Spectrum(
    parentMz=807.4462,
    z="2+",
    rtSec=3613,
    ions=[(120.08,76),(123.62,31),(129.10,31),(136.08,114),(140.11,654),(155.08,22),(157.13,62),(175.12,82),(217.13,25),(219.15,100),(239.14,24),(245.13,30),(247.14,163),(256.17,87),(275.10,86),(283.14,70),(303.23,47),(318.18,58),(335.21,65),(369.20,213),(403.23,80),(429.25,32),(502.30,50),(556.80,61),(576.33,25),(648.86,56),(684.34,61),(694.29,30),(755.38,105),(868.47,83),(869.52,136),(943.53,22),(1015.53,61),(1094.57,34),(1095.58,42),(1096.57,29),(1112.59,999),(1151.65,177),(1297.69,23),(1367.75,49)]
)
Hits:
1) VFAK[Propionyl]PFLASLDGHR (good)
Formula: C76H116N20O19; Calculated monoisotopic mass: 1612.8726 Da; Mass error: +3.3 ppm; Backbone bonds with an ion: 9 of 13; Protein: DDB1- and CUL4-associated factor 13 (DCAF13, Q9NV06); Position in protein: 53-66; Taxon: Homo sapiens; Measured neutral mass: 1612.878 Da
Identified fragments: 175.12 -> y1, 369.20 -> y3, 684.34 -> y6, 755.38 -> y7, 868.47 -> y8, 1015.53 -> y9, 1112.59 -> y10, 556.80 -> y10^2, 648.86 -> y11^2, 1367.75 -> y12, 247.14 -> b2, 318.18 -> b3, 502.30 -> b4, 1094.57 -> y10-H2O, 219.15 -> a2, 217.13 -> internal PF-CO, 245.13 -> internal PF, 256.17 -> internal AK[Propionyl], 403.23 -> internal FAK[Propionyl], 429.25 -> internal K[Propionyl]PF, 120.08 -> Imm-F, 1095.58 -> y10-H2O+i

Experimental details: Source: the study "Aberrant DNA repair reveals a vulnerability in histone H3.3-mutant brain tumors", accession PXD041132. Sample species: Homo sapiens. Experimental condition: strain: U2OS; material: cells (histone gel bands from total extract). Digestion of the proteins employed trypsin. The instrument in this experiment was Q Exactive HF; ions were fragmented by HCD.